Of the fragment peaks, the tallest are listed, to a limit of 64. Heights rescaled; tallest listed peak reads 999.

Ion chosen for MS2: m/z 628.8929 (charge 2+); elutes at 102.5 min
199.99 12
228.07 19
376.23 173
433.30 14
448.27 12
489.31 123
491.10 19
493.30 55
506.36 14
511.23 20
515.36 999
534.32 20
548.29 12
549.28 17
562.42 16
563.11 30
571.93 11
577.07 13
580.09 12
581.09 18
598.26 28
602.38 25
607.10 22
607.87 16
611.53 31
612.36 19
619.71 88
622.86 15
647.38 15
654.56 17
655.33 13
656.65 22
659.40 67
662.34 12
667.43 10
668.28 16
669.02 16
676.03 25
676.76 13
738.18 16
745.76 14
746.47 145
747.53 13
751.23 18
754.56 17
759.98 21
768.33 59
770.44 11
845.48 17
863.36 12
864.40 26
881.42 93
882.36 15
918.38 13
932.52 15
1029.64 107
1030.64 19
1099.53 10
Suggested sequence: NLPSVSGLLK(+229.16) (prob. 99%)
Mods: a TMT 6/10/11-plex tag on K10
Precursor mass error: +0.8 ppm
Explained intensity: 76%
Bonds covered: 6 of 9
Residues the ladder does not order: N1-L2, P3-V5
Explained peaks: 376.23 y1; 489.31 y2; 602.38 y3; 659.40 y4; 746.47 y5; 1029.64 y8; 515.36 y8++; 511.23 b5; 598.26 b6; 768.33 b8; 881.42 b9; 493.30 b5-H2O; 864.40 b9-NH3; 619.71 prec-H2O++; 747.53 y5 isotope; 882.36 b9 isotope; 1030.64 y8 isotope

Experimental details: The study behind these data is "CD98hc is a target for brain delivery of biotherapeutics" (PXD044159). The origin of the sample is Homo sapiens. The digest was prepared with trypsin. Spectra were acquired by CID fragmentation; the instrument was Orbitrap Fusion. Fragments were measured at unit resolution, so match them within 0.5 m/z.